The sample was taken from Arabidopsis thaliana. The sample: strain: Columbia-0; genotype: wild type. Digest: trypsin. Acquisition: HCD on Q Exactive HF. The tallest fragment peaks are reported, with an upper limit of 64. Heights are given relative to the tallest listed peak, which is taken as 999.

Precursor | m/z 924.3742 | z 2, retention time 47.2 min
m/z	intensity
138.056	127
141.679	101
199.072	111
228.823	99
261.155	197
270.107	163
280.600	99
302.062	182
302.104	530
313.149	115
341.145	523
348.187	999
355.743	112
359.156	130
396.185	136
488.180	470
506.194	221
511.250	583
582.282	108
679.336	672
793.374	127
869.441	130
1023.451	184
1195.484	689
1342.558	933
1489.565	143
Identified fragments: y2 at 261.155, y3 at 348.187, y4 at 511.250, y5 at 582.282, y6 at 679.336, y7 at 793.374, y9 at 1023.451, y11 at 1195.484, y12 at 1342.558, y13 at 1489.565, b4 at 359.156, b5 at 506.194, b2-18 at 199.072, b3-18 at 270.107, b4-18 at 341.145, b5-18 at 488.180
Proposed peptides:
1. ESAAM[+15.9949]FGDDDNPAYSNK, very strong, 99%
Mods: oxidation on M5
Formula: C76H110N20O32S
Mass error: +1.2 ppm
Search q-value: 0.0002
Protein match: Exocyst complex component EXO84C (EXO84C, Q9SY60)
Organism: Arabidopsis thaliana